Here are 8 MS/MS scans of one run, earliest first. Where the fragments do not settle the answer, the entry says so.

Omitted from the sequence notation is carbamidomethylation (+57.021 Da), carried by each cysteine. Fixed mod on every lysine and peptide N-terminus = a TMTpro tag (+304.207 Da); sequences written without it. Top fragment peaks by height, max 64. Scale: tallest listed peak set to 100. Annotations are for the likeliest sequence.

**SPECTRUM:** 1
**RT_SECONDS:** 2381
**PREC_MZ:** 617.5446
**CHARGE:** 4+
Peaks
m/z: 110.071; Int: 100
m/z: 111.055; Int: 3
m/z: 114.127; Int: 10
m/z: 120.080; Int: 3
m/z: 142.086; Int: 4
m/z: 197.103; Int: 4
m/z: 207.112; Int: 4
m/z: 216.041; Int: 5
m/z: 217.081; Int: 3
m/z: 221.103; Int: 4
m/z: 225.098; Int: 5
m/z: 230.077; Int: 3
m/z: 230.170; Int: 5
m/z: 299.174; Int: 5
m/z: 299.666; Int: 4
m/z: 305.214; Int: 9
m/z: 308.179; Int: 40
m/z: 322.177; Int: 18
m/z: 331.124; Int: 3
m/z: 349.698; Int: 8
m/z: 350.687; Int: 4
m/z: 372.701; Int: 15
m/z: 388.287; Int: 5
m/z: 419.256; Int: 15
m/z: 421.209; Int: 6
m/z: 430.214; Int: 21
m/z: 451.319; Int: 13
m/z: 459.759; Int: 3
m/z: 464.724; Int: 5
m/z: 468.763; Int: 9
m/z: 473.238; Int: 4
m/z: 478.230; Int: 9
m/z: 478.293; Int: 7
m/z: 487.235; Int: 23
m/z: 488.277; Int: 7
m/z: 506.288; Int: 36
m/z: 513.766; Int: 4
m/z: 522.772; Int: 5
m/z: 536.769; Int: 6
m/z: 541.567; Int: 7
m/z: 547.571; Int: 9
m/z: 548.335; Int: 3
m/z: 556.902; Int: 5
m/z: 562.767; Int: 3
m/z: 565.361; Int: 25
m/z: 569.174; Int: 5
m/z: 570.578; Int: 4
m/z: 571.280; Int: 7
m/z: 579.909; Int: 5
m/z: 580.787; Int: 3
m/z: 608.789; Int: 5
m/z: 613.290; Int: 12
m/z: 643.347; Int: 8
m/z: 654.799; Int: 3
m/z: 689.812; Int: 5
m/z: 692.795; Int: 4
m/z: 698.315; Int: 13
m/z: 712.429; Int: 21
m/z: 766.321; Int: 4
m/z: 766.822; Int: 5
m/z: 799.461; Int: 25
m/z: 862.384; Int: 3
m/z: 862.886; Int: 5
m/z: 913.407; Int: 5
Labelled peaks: 451.319 -> y1, 565.361 -> y2, 712.429 -> y3, 799.461 -> y4, 468.763 -> y5^2, 654.799 -> y7^2, 698.315 -> y8^2, 862.384 -> y11^2, 419.256 -> b1, 506.288 -> b2, 643.347 -> b3, 322.177 -> b3^2, 372.701 -> b4^2, 430.214 -> b5^2, 487.235 -> b6^2, 536.769 -> b7^2, 766.321 -> b10^2, 556.902 -> b11^3, 548.335 -> y2-NH3, 459.759 -> y5-H2O^2, 488.277 -> b2-H2O, 421.209 -> b5-H2O^2, 478.230 -> b6-H2O^2, 571.280 -> b8-H2O^2, 692.795 -> b9-H2O^2, 478.293 -> a2, 613.290 -> precursor-NH3^4, 197.103 -> internal SH-CO, 217.081 -> internal TD, 225.098 -> internal SH, 230.077 -> internal DN, 331.124 -> internal TDN, 110.071 -> H immonium, 120.080 -> F immonium, 216.041 -> Y(ph) immonium, 305.214 -> intact tag, 766.822 -> b10^2 iso1, 862.886 -> y11^2 iso1
Candidate sequences:
1. NSHTDNVSY[+79.9663]EHSFNK | confident, 98%
PTMs: phosphorylation on Y9 | Backbone bonds with an ion: 13 of 14 | Organism: Homo sapiens

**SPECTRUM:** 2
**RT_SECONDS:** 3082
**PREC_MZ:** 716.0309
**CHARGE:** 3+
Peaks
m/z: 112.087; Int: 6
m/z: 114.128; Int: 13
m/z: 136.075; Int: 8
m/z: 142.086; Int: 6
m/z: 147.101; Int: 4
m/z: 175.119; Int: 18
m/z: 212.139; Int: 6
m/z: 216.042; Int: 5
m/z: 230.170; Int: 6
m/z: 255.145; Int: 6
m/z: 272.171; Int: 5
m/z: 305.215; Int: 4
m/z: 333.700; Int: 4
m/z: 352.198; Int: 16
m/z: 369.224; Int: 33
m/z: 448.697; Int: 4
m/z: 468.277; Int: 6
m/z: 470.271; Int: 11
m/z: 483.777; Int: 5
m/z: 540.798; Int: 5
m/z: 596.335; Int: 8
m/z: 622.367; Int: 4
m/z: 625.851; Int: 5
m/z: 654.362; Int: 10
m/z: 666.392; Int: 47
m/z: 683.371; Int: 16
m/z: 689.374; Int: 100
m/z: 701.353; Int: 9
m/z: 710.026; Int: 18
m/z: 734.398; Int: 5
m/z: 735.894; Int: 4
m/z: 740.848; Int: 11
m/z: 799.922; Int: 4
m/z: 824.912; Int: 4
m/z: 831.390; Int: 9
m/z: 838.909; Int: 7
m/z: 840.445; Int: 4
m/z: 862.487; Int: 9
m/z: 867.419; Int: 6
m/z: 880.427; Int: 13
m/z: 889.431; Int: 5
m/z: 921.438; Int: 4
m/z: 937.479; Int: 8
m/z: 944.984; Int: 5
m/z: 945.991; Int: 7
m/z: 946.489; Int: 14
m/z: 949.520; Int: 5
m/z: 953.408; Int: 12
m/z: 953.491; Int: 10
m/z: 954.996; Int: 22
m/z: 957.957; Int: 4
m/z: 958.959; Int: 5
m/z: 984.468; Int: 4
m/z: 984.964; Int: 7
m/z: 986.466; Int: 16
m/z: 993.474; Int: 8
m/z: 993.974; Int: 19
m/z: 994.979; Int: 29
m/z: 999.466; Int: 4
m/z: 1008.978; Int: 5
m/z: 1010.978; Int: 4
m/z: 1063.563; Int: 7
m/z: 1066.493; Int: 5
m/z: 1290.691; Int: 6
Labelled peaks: 175.119 -> y1, 272.171 -> y2, 369.224 -> y3, 470.271 -> y4, 666.392 -> y6, 333.700 -> y6^2, 483.777 -> y9^2, 540.798 -> y10^2, 625.851 -> y12^2, 654.362 -> y13^2, 468.277 -> b1, 596.335 -> b2, 953.408 -> b5, 1066.493 -> b6, 740.848 -> b10^2, 838.909 -> b12^2, 889.431 -> b13^2, 255.145 -> y2-NH3, 352.198 -> y3-NH3, 862.487 -> y8-NH3, 949.520 -> y9-NH3, 1063.563 -> y10-NH3, 1290.691 -> y13-NH3, 831.390 -> y15-NH3^2, 880.427 -> b13-H2O^2, 683.371 -> precursor-H3PO4^3, 710.026 -> precursor-H2O^3, 112.087 -> R-NH3 immonium, 136.075 -> Y immonium, 216.042 -> Y(ph) immonium, 305.215 -> intact tag
Candidate sequences:
1. YQY[+79.9663]GGLNSGRPVTPPR | fairly confident, 90%
2. Y[+79.9663]QYGGLNSGRPVTPPR | doubtful, 5%
PTMs: phosphorylation on Y3 | Backbone bonds with an ion: 12 of 15 | Organism: Homo sapiens

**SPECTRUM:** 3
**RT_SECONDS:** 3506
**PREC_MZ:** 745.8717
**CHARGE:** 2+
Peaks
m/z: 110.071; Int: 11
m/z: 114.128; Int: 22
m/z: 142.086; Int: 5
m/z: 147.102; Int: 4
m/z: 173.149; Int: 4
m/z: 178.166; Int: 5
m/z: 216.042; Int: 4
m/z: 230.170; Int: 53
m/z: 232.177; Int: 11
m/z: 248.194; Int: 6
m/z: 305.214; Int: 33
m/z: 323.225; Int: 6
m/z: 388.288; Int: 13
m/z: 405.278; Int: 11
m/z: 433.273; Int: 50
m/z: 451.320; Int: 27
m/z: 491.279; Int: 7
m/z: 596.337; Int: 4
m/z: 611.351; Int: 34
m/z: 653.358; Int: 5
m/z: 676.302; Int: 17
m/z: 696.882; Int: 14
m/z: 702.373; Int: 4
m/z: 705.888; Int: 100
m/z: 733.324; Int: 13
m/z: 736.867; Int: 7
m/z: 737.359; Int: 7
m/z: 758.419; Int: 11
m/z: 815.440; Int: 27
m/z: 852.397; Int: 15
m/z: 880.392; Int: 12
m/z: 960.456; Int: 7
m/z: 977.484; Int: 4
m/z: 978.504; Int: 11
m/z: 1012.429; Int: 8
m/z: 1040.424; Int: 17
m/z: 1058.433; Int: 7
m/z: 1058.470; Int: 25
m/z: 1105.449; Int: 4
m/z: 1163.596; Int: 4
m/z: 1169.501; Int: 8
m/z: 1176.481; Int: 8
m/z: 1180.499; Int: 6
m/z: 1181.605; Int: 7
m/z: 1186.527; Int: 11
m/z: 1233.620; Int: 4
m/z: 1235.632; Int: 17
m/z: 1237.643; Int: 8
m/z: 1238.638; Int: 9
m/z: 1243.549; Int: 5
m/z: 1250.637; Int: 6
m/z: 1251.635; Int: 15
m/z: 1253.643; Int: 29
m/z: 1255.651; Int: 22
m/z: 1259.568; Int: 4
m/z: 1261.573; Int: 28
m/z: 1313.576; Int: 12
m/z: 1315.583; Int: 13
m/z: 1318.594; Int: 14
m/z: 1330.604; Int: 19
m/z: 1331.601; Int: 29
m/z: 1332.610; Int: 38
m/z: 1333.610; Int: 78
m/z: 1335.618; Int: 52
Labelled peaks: 815.440 -> y6, 1058.470 -> y7, 433.273 -> b1, 676.302 -> b2, 405.278 -> a1, 696.882 -> precursor-H3PO4^2, 736.867 -> precursor-H2O^2, 737.359 -> precursor-NH3^2, 216.042 -> Y(ph) immonium, 305.214 -> intact tag
Candidate sequences:
1. QY[+79.9663]NLQERR | leaning, 65%

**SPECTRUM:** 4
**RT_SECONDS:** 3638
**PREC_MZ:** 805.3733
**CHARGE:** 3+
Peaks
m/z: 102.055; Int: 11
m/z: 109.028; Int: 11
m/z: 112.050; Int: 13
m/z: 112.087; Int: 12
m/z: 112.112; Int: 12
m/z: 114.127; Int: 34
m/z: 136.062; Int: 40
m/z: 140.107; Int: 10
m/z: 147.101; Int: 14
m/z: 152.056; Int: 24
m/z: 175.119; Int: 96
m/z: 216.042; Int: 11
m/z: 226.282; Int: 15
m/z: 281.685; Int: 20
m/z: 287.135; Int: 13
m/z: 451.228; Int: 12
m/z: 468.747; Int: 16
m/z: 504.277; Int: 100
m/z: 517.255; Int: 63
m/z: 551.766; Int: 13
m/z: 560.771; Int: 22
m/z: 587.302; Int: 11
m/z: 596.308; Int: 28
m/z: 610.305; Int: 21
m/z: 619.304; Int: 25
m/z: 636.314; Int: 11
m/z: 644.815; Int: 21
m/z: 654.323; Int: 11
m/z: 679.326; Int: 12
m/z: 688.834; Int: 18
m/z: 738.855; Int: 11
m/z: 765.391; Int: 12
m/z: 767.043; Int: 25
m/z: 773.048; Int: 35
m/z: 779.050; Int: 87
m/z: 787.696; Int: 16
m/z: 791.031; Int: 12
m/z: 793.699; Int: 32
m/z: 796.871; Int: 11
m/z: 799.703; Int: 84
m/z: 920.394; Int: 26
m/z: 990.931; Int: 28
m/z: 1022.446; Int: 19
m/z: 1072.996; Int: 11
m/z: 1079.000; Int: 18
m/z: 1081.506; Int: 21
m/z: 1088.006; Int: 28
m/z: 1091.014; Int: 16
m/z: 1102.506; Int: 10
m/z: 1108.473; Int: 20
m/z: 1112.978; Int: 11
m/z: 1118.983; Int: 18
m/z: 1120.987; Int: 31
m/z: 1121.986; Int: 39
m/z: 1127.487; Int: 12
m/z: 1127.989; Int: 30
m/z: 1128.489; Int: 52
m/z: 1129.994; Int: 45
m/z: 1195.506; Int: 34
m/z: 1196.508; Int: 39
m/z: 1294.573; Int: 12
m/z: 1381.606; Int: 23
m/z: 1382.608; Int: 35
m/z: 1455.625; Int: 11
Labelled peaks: 175.119 -> y1, 504.277 -> y4, 619.304 -> y5, 920.394 -> y8, 1108.473 -> y10, 1195.506 -> y11, 1294.573 -> y12, 1381.606 -> y13, 281.685 -> b2^2, 517.255 -> b5^2, 560.771 -> b6^2, 610.305 -> b7^2, 287.135 -> y2-NH3, 451.228 -> b4-NH3^2, 551.766 -> b6-H2O^2, 644.815 -> b8-H2O^2, 738.855 -> b10-H2O^2, 990.931 -> b15-NH3^2, 799.703 -> precursor-NH3^3, 102.055 -> E immonium, 112.087 -> R-NH3 immonium, 216.042 -> Y(ph) immonium, 1196.508 -> y11 iso1, 1382.608 -> y13 iso1
Candidate sequences:
1. TRLY[+79.9663]DSVSSTDGEDSLER | confident, 99%
PTMs: phosphorylation on Y4 | Backbone bonds with an ion: 9 of 17 | Organism: Homo sapiens

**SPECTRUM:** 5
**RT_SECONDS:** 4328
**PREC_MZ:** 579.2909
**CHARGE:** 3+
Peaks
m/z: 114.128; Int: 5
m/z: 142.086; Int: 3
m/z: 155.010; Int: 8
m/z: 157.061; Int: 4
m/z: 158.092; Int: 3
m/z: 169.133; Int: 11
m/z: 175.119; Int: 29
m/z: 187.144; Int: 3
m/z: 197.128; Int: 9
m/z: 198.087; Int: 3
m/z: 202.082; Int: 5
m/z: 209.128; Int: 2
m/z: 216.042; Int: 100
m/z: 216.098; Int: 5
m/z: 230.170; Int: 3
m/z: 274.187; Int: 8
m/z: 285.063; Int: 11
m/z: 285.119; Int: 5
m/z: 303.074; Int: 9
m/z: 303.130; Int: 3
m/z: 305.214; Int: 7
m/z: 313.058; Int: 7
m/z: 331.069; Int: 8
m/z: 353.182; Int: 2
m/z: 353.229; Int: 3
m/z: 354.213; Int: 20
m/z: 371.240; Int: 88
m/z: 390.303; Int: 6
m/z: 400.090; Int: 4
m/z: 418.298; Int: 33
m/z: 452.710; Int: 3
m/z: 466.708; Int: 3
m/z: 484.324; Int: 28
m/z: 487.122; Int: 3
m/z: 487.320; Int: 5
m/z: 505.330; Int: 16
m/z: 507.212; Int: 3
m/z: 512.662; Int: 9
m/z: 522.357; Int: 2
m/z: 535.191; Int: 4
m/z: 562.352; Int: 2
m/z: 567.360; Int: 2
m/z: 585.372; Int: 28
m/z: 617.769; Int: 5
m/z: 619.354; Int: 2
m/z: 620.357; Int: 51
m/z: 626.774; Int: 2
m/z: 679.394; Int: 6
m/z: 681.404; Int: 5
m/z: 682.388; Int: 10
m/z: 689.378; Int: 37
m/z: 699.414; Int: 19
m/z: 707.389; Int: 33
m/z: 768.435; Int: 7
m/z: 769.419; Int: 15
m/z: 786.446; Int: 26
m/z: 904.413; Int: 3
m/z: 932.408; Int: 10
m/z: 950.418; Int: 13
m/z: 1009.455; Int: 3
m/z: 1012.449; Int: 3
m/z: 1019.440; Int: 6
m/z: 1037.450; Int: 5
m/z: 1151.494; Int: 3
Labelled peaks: 175.119 -> y1, 274.187 -> y2, 371.240 -> y3, 484.324 -> y4, 585.372 -> y5, 699.414 -> y6, 786.446 -> y7, 418.298 -> b1, 505.330 -> b2, 620.357 -> b3, 707.389 -> b4, 950.418 -> b5, 1037.450 -> b6, 1151.494 -> b7, 158.092 -> y1-NH3, 353.229 -> y3-H2O, 354.213 -> y3-NH3, 567.360 -> y5-H2O, 681.404 -> y6-H2O, 682.388 -> y6-NH3, 768.435 -> y7-H2O, 769.419 -> y7-NH3, 1012.449 -> y8-NH3, 487.320 -> b2-H2O, 689.378 -> b4-H2O, 932.408 -> b5-H2O, 1019.440 -> b6-H2O, 390.303 -> a1, 679.394 -> a4, 1009.455 -> a6, 169.133 -> internal PV-CO, 197.128 -> internal PV, 198.087 -> internal NT-H2O, 202.082 -> internal SN, 216.098 -> internal NT, 285.119 -> internal SNT-H2O, 303.074 -> internal SY[+79.9663]-CO, 303.130 -> internal SNT, 313.058 -> internal SY[+79.9663]-H2O, 331.069 -> internal SY[+79.9663], 216.042 -> Y(ph) immonium, 305.214 -> intact tag
Candidate sequences:
1. LSDSY[+79.9663]SNTLPVR | confident, 99%
PTMs: phosphorylation on Y5 | Backbone bonds with an ion: 11 of 11 | Organism: Homo sapiens

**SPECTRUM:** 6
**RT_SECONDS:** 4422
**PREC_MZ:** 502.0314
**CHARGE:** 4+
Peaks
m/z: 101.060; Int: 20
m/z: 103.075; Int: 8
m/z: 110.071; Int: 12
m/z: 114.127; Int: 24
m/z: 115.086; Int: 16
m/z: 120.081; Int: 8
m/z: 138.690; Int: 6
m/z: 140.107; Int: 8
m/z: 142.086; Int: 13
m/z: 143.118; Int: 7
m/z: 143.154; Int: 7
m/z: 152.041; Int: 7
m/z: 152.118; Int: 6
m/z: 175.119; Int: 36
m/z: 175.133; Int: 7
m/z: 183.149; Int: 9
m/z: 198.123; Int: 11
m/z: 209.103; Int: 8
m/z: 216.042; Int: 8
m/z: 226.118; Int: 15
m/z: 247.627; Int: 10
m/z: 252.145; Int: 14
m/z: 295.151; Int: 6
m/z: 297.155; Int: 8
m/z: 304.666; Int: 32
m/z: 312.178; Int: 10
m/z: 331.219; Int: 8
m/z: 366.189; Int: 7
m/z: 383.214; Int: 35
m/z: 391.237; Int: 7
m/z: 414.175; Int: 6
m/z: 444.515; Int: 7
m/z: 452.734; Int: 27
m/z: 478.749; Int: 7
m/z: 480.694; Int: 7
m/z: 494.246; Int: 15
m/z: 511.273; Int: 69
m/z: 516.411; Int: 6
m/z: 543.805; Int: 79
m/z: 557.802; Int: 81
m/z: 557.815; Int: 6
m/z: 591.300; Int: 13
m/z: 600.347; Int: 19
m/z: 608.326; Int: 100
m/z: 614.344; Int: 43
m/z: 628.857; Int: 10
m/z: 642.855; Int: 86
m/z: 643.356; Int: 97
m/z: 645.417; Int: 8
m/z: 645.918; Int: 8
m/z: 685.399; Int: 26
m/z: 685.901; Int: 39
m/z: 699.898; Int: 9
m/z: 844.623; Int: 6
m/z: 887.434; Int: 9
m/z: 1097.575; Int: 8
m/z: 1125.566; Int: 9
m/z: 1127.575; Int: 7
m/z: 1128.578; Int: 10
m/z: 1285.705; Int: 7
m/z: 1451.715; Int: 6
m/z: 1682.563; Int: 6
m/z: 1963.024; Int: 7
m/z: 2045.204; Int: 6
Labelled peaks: 175.119 -> y1, 312.178 -> y2, 383.214 -> y3, 511.273 -> y4, 608.326 -> y5, 304.666 -> y5^2, 331.219 -> b3^2, 452.734 -> b4^2, 557.802 -> b6^2, 614.344 -> b7^2, 642.855 -> b8^2, 295.151 -> y2-NH3, 366.189 -> y3-NH3, 494.246 -> y4-NH3, 247.627 -> y4-NH3^2, 591.300 -> y5-NH3, 887.434 -> b4-NH3, 1097.575 -> b6-NH3, 198.123 -> internal PQ-CO, 209.103 -> internal AH, 226.118 -> internal PQ, 297.155 -> internal PQA, 110.071 -> H immonium, 216.042 -> Y(ph) immonium, 643.356 -> b8^2 iso1
Candidate sequences:
1. VTRY[+79.9663]PILGIPQAHR | confident, 99%
PTMs: phosphorylation on Y4 | Backbone bonds with an ion: 10 of 13 | Organism: Homo sapiens

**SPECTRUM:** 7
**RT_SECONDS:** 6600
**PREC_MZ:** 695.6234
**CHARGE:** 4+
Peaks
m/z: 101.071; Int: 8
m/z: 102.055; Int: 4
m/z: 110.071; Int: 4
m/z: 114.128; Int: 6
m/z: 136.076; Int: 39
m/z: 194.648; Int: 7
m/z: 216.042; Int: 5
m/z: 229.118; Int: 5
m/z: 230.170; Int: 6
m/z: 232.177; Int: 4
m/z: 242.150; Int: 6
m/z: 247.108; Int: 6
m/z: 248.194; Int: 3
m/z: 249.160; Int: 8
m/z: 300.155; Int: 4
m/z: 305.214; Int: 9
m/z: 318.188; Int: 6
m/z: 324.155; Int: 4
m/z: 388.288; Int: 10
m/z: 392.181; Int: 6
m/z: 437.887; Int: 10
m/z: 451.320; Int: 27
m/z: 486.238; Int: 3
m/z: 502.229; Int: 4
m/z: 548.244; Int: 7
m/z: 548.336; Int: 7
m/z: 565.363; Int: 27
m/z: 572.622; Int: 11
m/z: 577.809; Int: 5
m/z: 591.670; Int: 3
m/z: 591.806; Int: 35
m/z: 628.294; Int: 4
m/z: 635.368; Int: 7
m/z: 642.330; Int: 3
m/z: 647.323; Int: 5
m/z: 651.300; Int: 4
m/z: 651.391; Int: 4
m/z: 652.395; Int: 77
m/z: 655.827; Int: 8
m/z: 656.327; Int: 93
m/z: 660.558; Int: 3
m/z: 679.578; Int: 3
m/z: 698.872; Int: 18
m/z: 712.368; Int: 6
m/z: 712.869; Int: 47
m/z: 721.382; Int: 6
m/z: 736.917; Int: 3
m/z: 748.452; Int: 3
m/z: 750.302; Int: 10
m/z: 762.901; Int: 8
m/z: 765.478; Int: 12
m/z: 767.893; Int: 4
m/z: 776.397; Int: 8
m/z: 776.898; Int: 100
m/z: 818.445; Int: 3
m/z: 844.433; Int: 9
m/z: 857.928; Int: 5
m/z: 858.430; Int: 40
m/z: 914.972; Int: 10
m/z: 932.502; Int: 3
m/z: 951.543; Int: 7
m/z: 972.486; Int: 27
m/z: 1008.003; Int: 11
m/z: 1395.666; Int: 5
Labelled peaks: 451.320 -> y1, 565.363 -> y2, 652.395 -> y3, 765.478 -> y4, 951.543 -> y6, 548.244 -> b1, 750.302 -> b3, 591.806 -> b4^2, 656.327 -> b5^2, 712.869 -> b6^2, 776.898 -> b7^2, 858.430 -> b8^2, 914.972 -> b9^2, 972.486 -> b10^2, 1008.003 -> b11^2, 548.336 -> y2-NH3, 635.368 -> y3-NH3, 318.188 -> y3-NH3^2, 748.452 -> y4-NH3, 647.323 -> b5-H2O^2, 767.893 -> b7-H2O^2, 229.118 -> internal ID, 242.150 -> internal LQ, 300.155 -> internal IDA, 392.181 -> internal YID, 101.071 -> Q immonium, 102.055 -> E immonium, 136.076 -> Y immonium, 216.042 -> Y(ph) immonium, 305.214 -> intact tag
Candidate sequences:
1. Y[+79.9663]SDKELQYIDAISNK | confident, 99%
PTMs: phosphorylation on Y1 | Backbone bonds with an ion: 13 of 14 | Organism: Homo sapiens

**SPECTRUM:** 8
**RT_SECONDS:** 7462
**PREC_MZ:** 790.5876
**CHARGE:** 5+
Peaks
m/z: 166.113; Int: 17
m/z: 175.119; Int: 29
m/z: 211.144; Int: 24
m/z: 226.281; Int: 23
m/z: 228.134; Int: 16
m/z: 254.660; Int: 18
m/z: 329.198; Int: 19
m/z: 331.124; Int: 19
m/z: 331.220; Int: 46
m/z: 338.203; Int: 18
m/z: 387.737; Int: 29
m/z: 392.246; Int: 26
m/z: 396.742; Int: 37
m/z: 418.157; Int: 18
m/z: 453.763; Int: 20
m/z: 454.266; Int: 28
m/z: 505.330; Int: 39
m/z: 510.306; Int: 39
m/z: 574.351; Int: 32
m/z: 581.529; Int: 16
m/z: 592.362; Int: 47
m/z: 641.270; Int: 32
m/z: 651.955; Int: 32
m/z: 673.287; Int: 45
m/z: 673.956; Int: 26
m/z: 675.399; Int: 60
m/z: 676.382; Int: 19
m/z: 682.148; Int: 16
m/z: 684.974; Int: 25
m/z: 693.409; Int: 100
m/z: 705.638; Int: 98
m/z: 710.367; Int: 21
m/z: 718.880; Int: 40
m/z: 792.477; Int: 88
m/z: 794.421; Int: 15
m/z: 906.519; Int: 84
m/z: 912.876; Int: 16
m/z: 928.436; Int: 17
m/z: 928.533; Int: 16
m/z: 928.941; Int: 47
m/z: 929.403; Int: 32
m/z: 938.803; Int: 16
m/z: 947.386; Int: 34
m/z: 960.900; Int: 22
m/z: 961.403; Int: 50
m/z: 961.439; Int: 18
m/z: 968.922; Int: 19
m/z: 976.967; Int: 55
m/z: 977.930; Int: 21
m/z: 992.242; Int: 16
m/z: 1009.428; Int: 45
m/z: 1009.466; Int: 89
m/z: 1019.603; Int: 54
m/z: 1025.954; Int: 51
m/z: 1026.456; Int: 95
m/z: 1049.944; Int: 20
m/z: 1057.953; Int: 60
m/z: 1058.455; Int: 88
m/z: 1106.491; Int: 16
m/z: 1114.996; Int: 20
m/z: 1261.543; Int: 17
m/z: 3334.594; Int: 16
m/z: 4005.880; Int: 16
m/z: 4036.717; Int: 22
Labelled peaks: 175.119 -> y1, 331.220 -> y2, 166.113 -> y2^2, 960.900 -> y16^2, 1009.428 -> y17^2, 673.287 -> y17^3, 1057.953 -> y18^2, 705.638 -> y18^3, 392.246 -> b1, 505.330 -> b2, 592.362 -> b3, 693.409 -> b4, 792.477 -> b5, 906.519 -> b6, 1019.603 -> b7, 1025.954 -> y18-CH4SO^2, 574.351 -> b3-H2O, 675.399 -> b4-H2O, 331.124 -> internal SEN, 418.157 -> internal SENS, 961.403 -> y16^2 iso1, 1026.456 -> y18-CH4SO^2 iso1, 1058.455 -> y18^2 iso1
Candidate sequences:
1. SISTVNLSENSSVVIPPPDY[+79.9663]LECLSM[+15.9949]GAAADRR | fairly confident, 90%
PTMs: phosphorylation on Y20 and oxidation on M26 | Backbone bonds with an ion: 12 of 32 | Organism: Homo sapiens

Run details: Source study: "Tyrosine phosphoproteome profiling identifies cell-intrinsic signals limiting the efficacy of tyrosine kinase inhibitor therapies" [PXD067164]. The sample was prepared from Homo sapiens. Sample conditions: material: cultured cancer cells; medium: RPMI-1640 with 10% FBS; extract: phosphotyrosine peptide immunoprecipitation then Fe-NTA enrichment. For digestion, trypsin was used. MS/MS on Orbitrap Exploris 480, fragmentation by HCD.